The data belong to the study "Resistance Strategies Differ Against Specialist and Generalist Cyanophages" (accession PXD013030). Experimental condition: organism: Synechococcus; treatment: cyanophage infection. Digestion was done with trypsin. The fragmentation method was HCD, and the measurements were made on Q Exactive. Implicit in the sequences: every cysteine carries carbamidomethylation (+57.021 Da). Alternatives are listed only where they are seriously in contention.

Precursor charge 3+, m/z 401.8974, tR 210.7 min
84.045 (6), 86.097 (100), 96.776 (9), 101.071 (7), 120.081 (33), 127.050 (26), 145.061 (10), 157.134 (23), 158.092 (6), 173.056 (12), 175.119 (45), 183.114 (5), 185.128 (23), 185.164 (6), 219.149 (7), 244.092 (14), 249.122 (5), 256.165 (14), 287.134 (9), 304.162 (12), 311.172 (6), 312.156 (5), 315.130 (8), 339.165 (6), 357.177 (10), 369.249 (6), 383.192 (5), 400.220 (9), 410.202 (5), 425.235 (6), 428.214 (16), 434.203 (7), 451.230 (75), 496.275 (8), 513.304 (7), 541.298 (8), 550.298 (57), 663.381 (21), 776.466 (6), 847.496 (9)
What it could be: no reliable match
Observed mass: 1202.670 Da